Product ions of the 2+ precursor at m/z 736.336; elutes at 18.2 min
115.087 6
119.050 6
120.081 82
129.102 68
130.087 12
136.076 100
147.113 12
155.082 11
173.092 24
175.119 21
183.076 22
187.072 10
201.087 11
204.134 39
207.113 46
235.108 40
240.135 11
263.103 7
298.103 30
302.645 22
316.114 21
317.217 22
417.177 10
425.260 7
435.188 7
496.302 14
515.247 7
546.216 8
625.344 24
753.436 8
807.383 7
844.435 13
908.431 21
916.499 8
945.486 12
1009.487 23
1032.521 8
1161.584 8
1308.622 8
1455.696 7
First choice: EADFTTDDM[Oxidation]ILGK
ID confidence: 99%
Elemental formula: C62H98N14O25S
Intensity explained: 55%
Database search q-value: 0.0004
Protein match: NAD-dependent epimerase/dehydratase domain-containing protein (LOC100821428, I1IIN2)
Explained peaks: 120.081 (imm(F)); 129.102 (y1-H2O); 204.134 (y2); 298.103 (b3-H2O); 173.092 (a2); 1009.487 (y9); 317.217 (y3); 183.076 (b2-H2O); 908.431 (y8); 316.114 (b3); 844.435 (y8-CH4SO); 945.486 (y9-CH4SO); 147.113 (y1); 130.087 (y1-NH3); 201.087 (b2); 187.072 (int(AD)); 546.216 (b5-H2O); 807.383 (y7); 435.188 (int(ADFT)); 263.103 (int(DF))
Probable second peptide in the scan: YAADEKAFFEDYKEAHLR/3 at m/z 735.02, with 175.119 (y1); 235.108 (b2); 425.260 (y3); 496.302 (y4); 625.344 (y5); 753.436 (y6); 916.499 (y7)

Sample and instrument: The sample comes from Brachypodium distachyon. Recorded for this sample: material: leaf; health: healthy; extract: co-immunoprecipitation eluate, in-gel trypsin digest. Enzyme: trypsin. Instrument: Q Exactive HF; fragmentation: HCD.